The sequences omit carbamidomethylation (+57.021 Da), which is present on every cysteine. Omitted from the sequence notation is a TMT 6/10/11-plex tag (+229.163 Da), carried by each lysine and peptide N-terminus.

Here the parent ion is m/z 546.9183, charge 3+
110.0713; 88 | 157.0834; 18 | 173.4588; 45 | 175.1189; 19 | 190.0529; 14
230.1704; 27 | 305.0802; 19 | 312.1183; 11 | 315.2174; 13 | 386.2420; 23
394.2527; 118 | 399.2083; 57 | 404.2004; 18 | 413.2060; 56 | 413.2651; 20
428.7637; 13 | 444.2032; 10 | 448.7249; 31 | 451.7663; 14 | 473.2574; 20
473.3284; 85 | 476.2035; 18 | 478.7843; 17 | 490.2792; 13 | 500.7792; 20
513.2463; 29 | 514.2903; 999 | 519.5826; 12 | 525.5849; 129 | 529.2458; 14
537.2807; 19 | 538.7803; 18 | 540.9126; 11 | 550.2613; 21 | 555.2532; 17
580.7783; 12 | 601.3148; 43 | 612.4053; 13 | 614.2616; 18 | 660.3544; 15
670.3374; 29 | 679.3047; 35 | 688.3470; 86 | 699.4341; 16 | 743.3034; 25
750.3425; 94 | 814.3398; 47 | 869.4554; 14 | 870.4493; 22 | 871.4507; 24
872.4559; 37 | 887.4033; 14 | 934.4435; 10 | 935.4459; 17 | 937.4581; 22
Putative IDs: {"NEQSHAEYM[Oxidation]ER": "high"}
Elemental formula: C64[13C]4H104N19[15N]O25S
Calculated monoisotopic mass: 1637.7307 Da
Error: +1.5 ppm
Intensity explained: 33%
Backbone bonds with an ion: 7 of 10
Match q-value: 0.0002
Species: Homo sapiens
Order not fixed by the main ion series: N1-E2, Y8-E10
Fragment ions: prec-64^3+ at 525.5849 | y6-64 at 750.3425 | immonium H at 110.0713 | b4 at 688.3470 | b5^2+ at 413.2060 | y6 at 814.3398 | b3 at 601.3148 | y5-64 at 679.3047 | b6^2+ at 448.7249 | b4-18 at 670.3374 | b7^2+ at 513.2463 | tag ion at 230.1704 | y5 at 743.3034 | y4-64 at 550.2613 | b2 at 473.2574 | y1 at 175.1189 | y4 at 614.2616 | b5-18^2+ at 404.2004 | y7^2+ at 476.2035 | a4 at 660.3544 | y7-64 at 887.4033 | prec-18^3+ at 540.9126 | y7-64^2+ at 444.2032

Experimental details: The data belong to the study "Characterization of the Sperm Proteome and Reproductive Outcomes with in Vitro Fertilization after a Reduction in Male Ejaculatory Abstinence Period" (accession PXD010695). The sample derives from Homo sapiens. The study asks why semen from a short ejaculatory abstinence gives better sperm quality and IVF outcomes. Normal men gave a semen sample after 3–7 days of abstinence and a second one after 1–3 hours, and sperm proteomes and protein lysine modifications were compared between the two abstinence periods. Sample details: material: sperm from semen; clinical group: normal. Digest: trypsin. The fragmentation method was HCD, and the measurements were made on Orbitrap Fusion.